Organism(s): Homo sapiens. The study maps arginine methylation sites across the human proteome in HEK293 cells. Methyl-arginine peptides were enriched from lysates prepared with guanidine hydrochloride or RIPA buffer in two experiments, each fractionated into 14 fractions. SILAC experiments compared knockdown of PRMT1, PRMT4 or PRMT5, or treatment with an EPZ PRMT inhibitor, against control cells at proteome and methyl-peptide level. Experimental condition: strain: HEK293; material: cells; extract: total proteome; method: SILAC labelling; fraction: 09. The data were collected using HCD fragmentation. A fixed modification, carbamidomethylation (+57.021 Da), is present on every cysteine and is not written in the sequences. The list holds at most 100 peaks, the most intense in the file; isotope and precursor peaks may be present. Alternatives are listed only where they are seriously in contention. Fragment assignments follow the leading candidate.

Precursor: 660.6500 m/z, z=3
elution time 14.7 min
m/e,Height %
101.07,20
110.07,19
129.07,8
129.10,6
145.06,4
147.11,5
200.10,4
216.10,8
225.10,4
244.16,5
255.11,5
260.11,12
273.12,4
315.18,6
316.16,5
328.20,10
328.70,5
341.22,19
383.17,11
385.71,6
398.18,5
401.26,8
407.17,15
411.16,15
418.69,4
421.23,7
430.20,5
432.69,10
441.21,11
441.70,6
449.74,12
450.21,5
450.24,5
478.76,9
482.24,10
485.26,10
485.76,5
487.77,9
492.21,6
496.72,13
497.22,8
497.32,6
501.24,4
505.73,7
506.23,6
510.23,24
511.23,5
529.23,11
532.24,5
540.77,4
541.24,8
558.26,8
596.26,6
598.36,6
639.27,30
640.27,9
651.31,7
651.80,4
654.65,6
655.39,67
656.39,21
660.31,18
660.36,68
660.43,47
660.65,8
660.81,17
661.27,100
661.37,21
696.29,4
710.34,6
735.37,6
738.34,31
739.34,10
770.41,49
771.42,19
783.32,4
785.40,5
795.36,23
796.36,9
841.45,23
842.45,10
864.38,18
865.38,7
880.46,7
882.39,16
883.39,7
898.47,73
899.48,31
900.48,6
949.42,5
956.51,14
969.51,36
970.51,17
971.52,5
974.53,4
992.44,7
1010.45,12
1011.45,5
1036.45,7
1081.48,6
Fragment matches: 898.47 y9, 655.39 y6, 770.41 y7, 969.51 y10, 899.48 y9 isotope, 738.34 b7, 639.27 b6, 510.23 b5, 795.36 b8, 841.45 y8, 656.39 y6 isotope, 101.07 Imm-Q, 341.22 y3, 771.42 y7 isotope, 110.07 Imm-H, 864.38 b9-H2O, 970.51 y10 isotope, 882.39 b9, 411.16 b4, 496.72 b10-H2O 2+, 449.74 y9 2+, 1010.45 b10, 383.17 a4, 482.24 a5, 739.34 b7 isotope, 485.26 y10 2+, 432.69 b9-H2O 2+, 328.20 y6 2+, 842.45 y8 isotope, 796.36 b8 isotope, 640.27 b6 isotope, 216.10 int SQ, 129.07 int AG, 497.22 b10-H2O 2+ isotope, 541.24 b11 2+, 883.39 b9 isotope, 505.73 b10 2+, 865.38 b9-H2O isotope, 992.44 b10-H2O, 421.23 y8 2+, 880.46 y9-H2O, 598.36 y5, 129.10 y1-H2O, 492.21 b5-H2O, 315.18 int GTR, 497.32 y4, 385.71 y7 2+, 654.65 prec-NH3 3+, 735.37 y15 2+, 710.34 a7, 900.48 y9 2nd isotope, 506.23 b10 2+ isotope, 1081.48 b11, 398.18 b8 2+, 244.16 y2, 511.23 b5 isotope, 1011.45 b10 isotope, 532.24 b11-H2O 2+, 485.76 y10 2+ isotope, 971.52 y10 2nd isotope, 255.11 int GSQ-H2O, 450.24 y9 2+ isotope, 328.70 y6 2+ isotope, 430.20 int DGTR, 147.11 y1, 200.10 int QA, 145.06 int GS, 273.12 int GSQ, 540.77 y11-NH3 2+
Possible peptides:
- GTDHVEVGSQAGADGTRPPK selected as M+1 [0.90]
Modifications: none
Chemical formula: C81H131N27O31
Theoretical neutral mass: 1977.9504 Da
Share of listed intensity explained: 66%
Bonds covered: 16 of 19
Measured neutral mass: 1978.928 Da (M+1 peak)